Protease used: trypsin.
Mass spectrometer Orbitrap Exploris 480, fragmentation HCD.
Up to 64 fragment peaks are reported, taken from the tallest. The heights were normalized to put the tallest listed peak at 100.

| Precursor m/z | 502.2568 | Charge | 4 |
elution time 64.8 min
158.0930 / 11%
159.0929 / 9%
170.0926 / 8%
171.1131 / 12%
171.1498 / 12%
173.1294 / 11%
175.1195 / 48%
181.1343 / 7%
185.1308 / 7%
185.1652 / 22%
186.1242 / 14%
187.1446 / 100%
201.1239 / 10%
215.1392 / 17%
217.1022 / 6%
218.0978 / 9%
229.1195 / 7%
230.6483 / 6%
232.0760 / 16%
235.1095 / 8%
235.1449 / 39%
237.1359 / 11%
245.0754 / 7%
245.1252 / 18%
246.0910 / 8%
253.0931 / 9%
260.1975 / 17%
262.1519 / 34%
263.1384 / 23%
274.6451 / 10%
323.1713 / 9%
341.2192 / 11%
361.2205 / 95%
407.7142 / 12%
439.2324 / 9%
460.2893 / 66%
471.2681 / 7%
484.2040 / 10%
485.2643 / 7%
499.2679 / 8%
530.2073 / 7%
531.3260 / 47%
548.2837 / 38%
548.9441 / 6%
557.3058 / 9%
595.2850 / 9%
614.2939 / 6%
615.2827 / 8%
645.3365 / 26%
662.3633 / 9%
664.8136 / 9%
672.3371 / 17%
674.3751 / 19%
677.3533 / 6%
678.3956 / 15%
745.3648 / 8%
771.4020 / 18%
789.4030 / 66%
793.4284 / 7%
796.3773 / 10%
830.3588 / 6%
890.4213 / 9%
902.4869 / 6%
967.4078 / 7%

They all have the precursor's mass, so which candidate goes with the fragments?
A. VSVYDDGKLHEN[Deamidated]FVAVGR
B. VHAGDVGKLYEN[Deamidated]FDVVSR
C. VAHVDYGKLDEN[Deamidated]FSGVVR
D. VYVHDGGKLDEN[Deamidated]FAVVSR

Which one? D, VYVHDGGKLDEN[Deamidated]FAVVSR. b and y ions matched to peaks: 1 for A, 6 for B, 4 for C and 14 for D.

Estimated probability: 0.95
Identified fragments:
* 175.1195 = y1
* 262.1519 = y2
* 361.2205 = y3
* 460.2893 = y4
* 230.6483 = y4++
* 531.3260 = y5
* 678.3956 = y6
* 793.4284 = y7
* 548.9441 = y15+++
* 263.1384 = b2
* 499.2679 = b4
* 614.2939 = b5
* 485.2643 = b9++
* 664.8136 = b12++
* 158.0930 = y1-NH3
* 745.3648 = y14-H2O++
* 235.1449 = a2
* 171.1131 = int(AV)
* 186.1242 = int(GK)
* 201.1239 = int(LD-CO)
* 229.1195 = int(LD)
* 237.1359 = int(VH)
* 245.0754 = int(DE)
* 253.0931 = int(HD)